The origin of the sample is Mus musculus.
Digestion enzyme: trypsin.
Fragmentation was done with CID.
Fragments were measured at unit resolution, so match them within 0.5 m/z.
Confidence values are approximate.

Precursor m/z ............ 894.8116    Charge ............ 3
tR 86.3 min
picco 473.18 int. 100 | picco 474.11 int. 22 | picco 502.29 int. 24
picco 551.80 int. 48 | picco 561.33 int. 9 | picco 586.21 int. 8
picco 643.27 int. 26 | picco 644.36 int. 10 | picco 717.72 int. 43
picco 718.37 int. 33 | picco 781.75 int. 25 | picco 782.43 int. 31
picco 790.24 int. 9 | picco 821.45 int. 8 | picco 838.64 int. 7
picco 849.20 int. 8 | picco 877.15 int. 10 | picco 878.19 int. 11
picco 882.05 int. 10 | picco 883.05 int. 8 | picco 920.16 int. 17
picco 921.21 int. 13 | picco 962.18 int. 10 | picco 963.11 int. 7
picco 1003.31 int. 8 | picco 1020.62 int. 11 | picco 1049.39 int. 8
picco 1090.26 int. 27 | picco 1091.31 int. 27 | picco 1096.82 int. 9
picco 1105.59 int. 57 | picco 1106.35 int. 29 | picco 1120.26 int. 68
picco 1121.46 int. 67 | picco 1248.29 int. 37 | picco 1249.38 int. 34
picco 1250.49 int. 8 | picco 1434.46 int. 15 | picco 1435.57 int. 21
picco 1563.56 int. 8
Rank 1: (tmt)-C(cam)TNSEVTVQPSPYLSFGLPK(tmt)
Confidence: confident, 99%
Formula: C115[13C]8H194N26[15N]2O36S | Error: -0.4 ppm | Share of listed intensity explained: 58% | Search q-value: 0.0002 | Neutral mass: 2681.413 Da
Fragment assignments: y2 473.18, y2 13C 474.11, y3 586.21, y4 643.27, y4 13C 644.36, y11^2 717.72, y12^2 782.43, y5 790.24, y6 877.15, y14^2 882.05, b6 920.16, b6 13C 921.21, b7-H2O 1003.31, b16^2 1020.62, b17^2 1049.39, b18^2 1105.59, b8 1120.26, b9 1248.29, b9 13C 1249.38, y11 1434.46